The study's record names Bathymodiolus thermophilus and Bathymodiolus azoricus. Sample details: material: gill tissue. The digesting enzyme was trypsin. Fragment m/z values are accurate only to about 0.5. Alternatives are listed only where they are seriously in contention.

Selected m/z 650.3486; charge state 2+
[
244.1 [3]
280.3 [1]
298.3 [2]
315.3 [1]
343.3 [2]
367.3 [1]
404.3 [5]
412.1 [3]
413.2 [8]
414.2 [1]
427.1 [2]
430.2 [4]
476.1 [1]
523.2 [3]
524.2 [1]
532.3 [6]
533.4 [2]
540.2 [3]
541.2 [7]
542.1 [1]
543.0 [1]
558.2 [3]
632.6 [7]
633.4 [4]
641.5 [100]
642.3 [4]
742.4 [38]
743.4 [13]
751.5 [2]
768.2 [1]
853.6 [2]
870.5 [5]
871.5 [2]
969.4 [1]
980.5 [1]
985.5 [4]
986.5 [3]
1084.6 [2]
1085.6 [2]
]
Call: QSVDQPIQTGVK
Conf.: 0.99
Mods: none
Precursor error: -0.3 ppm
Matched intensity: 83%
Bond coverage: 6 of 11
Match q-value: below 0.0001
Labelled peaks:
mz,ion
641.5,p-H2O++
742.4,y7+
743.4,y7+ iso1
413.2,b4-NH3+
541.2,b5-NH3+
532.3,y5+
404.3,y4+
870.5,y8+
430.2,b4+
985.5,y9+
558.2,b5+
540.2,b5-H2O+
412.1,b4-H2O+
871.5,y8+ iso1
1084.6,y10+
1085.6,y10+ iso1
533.4,y5+ iso1
542.1,b5-NH3+ iso1
414.2,b4-NH3+ iso1